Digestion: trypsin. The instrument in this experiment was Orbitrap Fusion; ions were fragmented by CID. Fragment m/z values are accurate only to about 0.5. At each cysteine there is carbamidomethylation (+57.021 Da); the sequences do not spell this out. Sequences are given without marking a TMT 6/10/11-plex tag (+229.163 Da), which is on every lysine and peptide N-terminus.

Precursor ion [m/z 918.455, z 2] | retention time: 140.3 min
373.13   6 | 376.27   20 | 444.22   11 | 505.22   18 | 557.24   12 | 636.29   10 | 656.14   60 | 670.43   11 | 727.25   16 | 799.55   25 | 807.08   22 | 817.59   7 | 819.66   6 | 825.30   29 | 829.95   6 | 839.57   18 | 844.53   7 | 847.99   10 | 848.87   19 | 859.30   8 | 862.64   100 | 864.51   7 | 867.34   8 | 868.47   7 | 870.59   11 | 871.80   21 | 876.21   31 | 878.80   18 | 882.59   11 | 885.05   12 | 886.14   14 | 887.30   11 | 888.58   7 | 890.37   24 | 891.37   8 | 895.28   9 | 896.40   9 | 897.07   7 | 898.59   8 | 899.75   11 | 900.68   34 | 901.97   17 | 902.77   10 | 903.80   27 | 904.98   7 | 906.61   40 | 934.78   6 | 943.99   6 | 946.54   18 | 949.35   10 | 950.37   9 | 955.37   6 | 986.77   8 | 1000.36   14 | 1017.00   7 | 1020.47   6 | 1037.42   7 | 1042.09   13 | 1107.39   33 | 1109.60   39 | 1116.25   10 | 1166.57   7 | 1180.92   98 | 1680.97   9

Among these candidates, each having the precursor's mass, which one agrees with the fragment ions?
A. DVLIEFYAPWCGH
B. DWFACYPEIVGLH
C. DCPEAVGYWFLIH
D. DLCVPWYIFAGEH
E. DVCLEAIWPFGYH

A, namely DVLIEFYAPWCGH. The matched b and y ions number 14 for A, 1 for B, 3 for C, 2 for D and 3 for E.

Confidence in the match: 0.99
What each peak is:
y3 373.13
b2 444.22
b3 557.24
y5 656.14
b4 670.43
y6 727.25
b5 799.55
y7 890.37
y7 iso1 891.37
b6 946.54
y8 1037.42
b7 1109.60
y9 1166.57
b12 1680.97